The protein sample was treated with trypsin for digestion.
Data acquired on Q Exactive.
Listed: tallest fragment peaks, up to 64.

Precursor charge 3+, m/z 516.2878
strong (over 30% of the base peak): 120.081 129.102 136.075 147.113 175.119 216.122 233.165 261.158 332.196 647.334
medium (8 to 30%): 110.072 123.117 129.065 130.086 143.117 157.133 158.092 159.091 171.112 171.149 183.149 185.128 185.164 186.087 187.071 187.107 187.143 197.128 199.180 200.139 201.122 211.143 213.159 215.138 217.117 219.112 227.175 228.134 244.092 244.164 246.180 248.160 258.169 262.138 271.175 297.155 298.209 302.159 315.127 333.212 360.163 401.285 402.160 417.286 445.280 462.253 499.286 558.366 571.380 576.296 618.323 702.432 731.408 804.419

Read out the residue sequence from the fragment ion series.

The precursor ion at m/z 516.2878 carries charge 3+, so its neutral mass is 1545.842 Da.

The y ions, taken from the C-terminus, build up from water plus a proton (19.018):
y1 147.113: +128.095 = K
y2 246.180: +99.067 = V
y3 333.212: +87.032 = S
y4 462.253: +129.041 = E
y5 576.296: +114.043 = N
y6 647.334: +71.038 = A
Subtract the last y ion from the whole peptide (MH+): 899.51 = an unresolved gap

The b ions, taken from the N-terminus, build up from a proton (1.007):
b2 261.158: +260.151 = maybe F + L/I; order not shown
b3 332.196: +71.038 = A
b4 445.280: +113.084 = L/I
b5 558.366: +113.086 = L/I

Given the precursor mass, the b ion at 558.366 and the y ion at 647.334 break bonds that are 342.16 apart: an unresolved gap

Sequence with mass gaps: {260.151}ALL{342.16}ANESVK. Read L as L or I.

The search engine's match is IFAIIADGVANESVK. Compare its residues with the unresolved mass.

IF accounts for the 260.151 gap (calc. 260.152).
ADGV accounts for the 342.16 gap (calc. 342.154).
Its calculated mass is 1545.840 Da, and the precursor gives 1545.842.

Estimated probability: 0.99
Annotation:
647.334 y6
120.081 F immonium
129.102 y1-H2O
332.196 b3
147.113 y1
261.158 b2
233.165 a2
130.086 y1-NH3
445.280 b4
576.296 y5
333.212 y3
244.092 internal-ADG
417.286 a4
298.209 internal-AII
246.180 y2
228.134 internal-GVA
315.127 internal-ANE
558.366 b5
462.253 y4
402.160 internal-ANES